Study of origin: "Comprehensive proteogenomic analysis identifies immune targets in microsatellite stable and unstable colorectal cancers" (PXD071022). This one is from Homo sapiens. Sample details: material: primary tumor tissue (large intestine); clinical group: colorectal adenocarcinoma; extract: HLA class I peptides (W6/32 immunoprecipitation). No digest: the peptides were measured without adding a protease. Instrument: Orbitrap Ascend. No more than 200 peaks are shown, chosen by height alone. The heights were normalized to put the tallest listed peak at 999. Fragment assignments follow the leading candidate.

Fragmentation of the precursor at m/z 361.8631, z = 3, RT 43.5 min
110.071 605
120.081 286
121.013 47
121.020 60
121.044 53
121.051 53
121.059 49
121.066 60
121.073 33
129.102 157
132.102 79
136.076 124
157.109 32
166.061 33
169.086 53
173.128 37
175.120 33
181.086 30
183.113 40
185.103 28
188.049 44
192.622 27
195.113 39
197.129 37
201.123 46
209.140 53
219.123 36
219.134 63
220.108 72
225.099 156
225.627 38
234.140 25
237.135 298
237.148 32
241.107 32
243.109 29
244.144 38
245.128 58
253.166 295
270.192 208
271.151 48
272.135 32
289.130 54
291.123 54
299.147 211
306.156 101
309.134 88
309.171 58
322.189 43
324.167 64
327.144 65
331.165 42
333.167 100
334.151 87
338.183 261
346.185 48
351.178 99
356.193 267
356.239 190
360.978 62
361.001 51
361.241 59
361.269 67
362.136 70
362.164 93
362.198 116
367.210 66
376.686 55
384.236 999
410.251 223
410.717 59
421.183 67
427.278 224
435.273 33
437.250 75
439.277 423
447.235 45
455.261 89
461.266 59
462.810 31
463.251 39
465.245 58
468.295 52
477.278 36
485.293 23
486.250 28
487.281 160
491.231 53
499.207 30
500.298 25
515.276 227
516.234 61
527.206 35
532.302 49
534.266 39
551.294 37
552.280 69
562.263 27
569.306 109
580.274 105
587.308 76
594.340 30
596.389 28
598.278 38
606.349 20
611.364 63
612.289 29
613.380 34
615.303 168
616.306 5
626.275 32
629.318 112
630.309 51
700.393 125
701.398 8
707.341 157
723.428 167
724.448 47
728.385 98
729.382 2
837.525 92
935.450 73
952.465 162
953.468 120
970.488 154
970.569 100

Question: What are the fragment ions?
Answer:
110.07 imm(H)
132.10 y(1)
192.62 b(3)++
201.12 y(2)-H2O
209.14 VH-CO internal
219.13 y(2)
225.10 HS internal
237.14 VH internal
253.17 b(2)-NH3
270.19 b(2)
271.15 RN internal
272.14 y(7)+++
306.16 b(5)-H2O++
324.17 y(8)+++
338.18 y(3)-H2O
351.18 NVH internal
356.19 y(3)
356.24 a(3)
367.21 b(3)-NH3
384.24 b(3)
437.25 y(4)-H2O
455.26 y(4)
487.28 a(4)
515.28 b(4)
516.23 RNMN internal
551.29 y(5)-H2O
552.28 y(5)-NH3
569.31 y(5)
612.29 b(5)-NH3
629.32 b(5)
700.39 a(6)
701.40 a(6) isotope
728.39 b(6)
935.45 b(8)-NH3
970.49 y(8)

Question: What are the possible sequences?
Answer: IRNMNVHSL (prob. 99%)